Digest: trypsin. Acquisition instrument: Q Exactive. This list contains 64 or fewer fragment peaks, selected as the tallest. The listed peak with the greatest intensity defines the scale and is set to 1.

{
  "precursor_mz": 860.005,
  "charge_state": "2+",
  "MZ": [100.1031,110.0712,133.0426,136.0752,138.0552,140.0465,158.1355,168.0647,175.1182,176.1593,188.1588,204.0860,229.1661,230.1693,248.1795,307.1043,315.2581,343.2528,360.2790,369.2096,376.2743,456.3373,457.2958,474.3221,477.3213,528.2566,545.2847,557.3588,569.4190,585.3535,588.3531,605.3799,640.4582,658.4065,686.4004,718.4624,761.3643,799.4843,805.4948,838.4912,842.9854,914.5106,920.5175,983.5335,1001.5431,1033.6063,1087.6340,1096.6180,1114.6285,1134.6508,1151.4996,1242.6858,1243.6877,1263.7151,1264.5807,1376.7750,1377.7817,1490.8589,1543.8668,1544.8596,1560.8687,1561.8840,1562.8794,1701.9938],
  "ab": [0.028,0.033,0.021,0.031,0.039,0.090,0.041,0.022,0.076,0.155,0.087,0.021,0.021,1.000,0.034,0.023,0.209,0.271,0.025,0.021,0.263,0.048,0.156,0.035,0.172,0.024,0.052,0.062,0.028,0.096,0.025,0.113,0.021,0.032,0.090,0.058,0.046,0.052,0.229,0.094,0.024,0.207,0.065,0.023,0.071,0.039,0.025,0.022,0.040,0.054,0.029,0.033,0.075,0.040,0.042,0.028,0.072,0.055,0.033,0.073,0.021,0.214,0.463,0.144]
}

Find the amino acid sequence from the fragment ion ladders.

The precursor's neutral mass is 1717.995 Da, given m/z 860.005 and charge 2+.

Reading the y ions from the C-terminus, with water plus a proton (19.018) as the start:
y1 376.2743: +357.2565 = K(+229.16)
y2 477.3213: +101.0470 = T
y3 605.3799: +128.0586 = Q
y4 718.4624: +113.0825 = L/I
y5 805.4948: +87.0324 = S
y6 920.5175: +115.0227 = D
y7 1033.6063: +113.0888 = L/I
y8 1134.6508: +101.0445 = T
Interval from the last y ion to the full peptide (MH+): 584.35 = a stretch that the mass alone does not identify

From a start of one proton (1.007), the b ions read from the N-terminal end:
b1 343.2528: +342.2455 = L/I with the terminal +229.16
b2 457.2958: +114.0430 = N
b3 585.3535: +128.0577 = Q
b4 686.4004: +101.0469 = T
b5 799.4843: +113.0839 = L/I
b6 914.5106: +115.0263 = D
b7 1001.5431: +87.0325 = S
b8 1114.6285: +113.0854 = L/I
b9 1242.6858: +128.0573 = Q
Subtracting water and the last b ion from MH+: 458.31 = a gap that fits K(+229.16) + T (order open)

The peptide that matches is [TMT6plex]-LNQTLDSLQTK[TMT6plex], with a calculated mass of 1717.998 Da. Caveat: nothing in these steps tells L from I.

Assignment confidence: near certain
Annotated peaks: 230.17 [cleaved tag]; 343.25 [b1]; 376.27 [y1]; 805.49 [y5]; 315.26 [a1]; 914.51 [b6]; 477.32 [y2]; 457.30 [b2]; 605.38 [y3]; 585.35 [b3]; 686.40 [b4]; 1001.54 [b7]; 920.52 [y6]; 557.36 [a3]; 718.46 [y4]; 1134.65 [y8]; 799.48 [b5]; 1114.63 [b8]; 1033.61 [y7]; 1242.69 [b9]; 658.41 [a4]; 588.35 [y3-NH3]; 983.53 [b7-H2O]; 1096.62 [b8-H2O]